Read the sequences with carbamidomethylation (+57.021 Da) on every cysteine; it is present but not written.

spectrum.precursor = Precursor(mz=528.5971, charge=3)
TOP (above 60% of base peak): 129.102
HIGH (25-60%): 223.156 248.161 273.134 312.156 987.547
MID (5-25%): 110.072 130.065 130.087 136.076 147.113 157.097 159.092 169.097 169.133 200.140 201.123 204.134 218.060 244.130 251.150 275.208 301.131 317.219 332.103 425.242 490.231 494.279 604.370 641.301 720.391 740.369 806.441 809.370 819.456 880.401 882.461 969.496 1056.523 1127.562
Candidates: {"GVNWASSYDKLDTK": "99%"}
Mods: none; Theoretical neutral mass: 1582.7627 Da; Cleavages seen: 8 of 13; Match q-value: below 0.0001; Protein: FAM172 family protein homolog CG10038,Cotranscriptional regulator FAM172A,Cotranscriptional regulator FAM172A homolog (MEDL_10307, A0A8S3QL95); Position in protein: 261-274; Observed mass: 1582.769 Da; Residues the ladder does not order: G1-V2, N3-W4, Y8-D9, K10-D12
Fragment ions:
mz,ion
129.102,a2
130.087,y1-NH3
136.076,imm. Y
147.113,y1
157.097,b2
159.092,imm. W
244.130,internal DK
248.161,y2
273.134,internal NW-CO
301.131,internal NW
604.370,y5
882.461,y7
969.496,y8
1056.523,y9
1127.562,y10

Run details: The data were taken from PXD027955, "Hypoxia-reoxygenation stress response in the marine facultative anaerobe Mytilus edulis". The sample was sourced from Mytilus edulis. Recorded for this sample: material: digestive gland mitochondria; extract: phosphoprotein enrichment; treatment: normoxic control. Protease for the digest: trypsin. The mass spectrometer was Q Exactive.